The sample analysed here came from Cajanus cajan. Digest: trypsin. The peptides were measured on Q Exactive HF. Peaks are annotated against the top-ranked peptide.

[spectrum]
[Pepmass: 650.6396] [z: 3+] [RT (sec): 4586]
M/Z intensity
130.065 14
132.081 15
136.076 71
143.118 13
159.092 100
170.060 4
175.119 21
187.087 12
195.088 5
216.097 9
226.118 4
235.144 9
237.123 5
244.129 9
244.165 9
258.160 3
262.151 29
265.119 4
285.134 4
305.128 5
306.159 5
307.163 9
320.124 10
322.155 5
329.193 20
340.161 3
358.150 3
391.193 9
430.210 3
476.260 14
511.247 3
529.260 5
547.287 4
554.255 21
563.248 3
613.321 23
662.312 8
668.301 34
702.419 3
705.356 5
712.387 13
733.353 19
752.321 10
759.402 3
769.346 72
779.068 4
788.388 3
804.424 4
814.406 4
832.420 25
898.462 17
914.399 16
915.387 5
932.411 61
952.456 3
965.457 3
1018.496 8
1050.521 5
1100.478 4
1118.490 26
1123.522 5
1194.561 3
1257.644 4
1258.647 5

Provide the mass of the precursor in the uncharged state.
Evaluating 3 × (m/z − 1.00728) gives 1948.897 Da.

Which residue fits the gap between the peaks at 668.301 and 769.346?
The gap amounts to 101.045; the matching residue is threonine (T) at residue mass 101.048.

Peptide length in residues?
Residues: 16.

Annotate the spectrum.
- 175.12: y1 +R
- 262.15: y2 +S
- 391.19: y3 +E
- 554.26: y4 +Y
- 668.30: y5 +N
- 769.35: y6 +T
- 932.41: y7 +Y
- 1118.49: y8 +W
- 529.26: b5
- 733.35: b7 +GF
- 832.42: b8 +V
- 1018.50: b9 +W
- 752.32: y6-NH3
- 914.40: y7-H2O
- 915.39: y7-NH3
- 1100.48: y8-H2O
- 511.25: b5-H2O
- 285.13: b6-NH3++
- 814.41: b8-H2O
- 143.12: a2
- 705.36: a7
- 804.42: a8
- 216.10: TN internal
- 237.12: YT-CO internal
- 244.13: DK internal
- 265.12: YT internal
- 320.12: DGF internal
- 136.08: Y immonium
- 159.09: W immonium

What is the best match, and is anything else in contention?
{"GLDKDGFVWYTNYESR": "99%"}

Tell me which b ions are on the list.
b5, b7, b8 and b9.

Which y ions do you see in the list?
y1, y2, y3, y4, y5, y6, y7 and y8.

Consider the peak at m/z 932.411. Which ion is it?
The ion observed at m/z 932.411 is y7. It represents the last 7 residues (YTNYESR), charge 1+.

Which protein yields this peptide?
NAD(P)H-hydrate epimerase (KK1_009260, A0A151TSK2), residues 398 to 413.